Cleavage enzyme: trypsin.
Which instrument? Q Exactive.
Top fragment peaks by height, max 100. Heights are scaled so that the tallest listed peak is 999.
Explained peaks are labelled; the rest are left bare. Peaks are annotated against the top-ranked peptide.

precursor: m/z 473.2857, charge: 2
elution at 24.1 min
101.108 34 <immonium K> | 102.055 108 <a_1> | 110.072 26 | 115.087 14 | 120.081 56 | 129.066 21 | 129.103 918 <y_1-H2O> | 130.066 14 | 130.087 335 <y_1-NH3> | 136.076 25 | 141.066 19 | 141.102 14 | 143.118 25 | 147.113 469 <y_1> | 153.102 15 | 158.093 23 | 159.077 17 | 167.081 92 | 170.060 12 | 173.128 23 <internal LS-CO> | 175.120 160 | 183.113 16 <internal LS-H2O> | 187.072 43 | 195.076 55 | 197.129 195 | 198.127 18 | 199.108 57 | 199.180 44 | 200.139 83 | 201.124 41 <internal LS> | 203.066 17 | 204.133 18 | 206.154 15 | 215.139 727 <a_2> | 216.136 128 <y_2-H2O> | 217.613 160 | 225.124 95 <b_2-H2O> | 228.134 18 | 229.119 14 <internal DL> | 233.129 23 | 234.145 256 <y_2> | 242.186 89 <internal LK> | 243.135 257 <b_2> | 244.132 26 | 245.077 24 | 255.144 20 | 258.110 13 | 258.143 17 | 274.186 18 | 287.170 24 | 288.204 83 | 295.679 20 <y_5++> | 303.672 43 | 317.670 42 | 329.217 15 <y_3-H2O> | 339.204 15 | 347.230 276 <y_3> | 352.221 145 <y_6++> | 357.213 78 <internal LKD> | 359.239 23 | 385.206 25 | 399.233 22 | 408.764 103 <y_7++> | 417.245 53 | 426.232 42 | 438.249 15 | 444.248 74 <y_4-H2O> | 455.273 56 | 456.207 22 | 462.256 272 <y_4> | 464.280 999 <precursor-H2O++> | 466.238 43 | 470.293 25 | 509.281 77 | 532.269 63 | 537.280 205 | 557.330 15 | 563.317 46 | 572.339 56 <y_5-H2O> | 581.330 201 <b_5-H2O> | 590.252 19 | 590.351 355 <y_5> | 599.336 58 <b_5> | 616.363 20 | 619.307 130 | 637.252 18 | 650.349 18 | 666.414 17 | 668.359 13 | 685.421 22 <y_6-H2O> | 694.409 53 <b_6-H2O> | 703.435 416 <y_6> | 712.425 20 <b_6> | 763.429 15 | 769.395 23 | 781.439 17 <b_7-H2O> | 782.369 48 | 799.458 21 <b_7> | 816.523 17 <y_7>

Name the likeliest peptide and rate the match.
ELLKDLSK, 0.99

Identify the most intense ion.
m/z 464.280 is identified as precursor-H2O++, representing the whole peptide after loss of water.

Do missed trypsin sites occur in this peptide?
Total missed: 1 (after K4).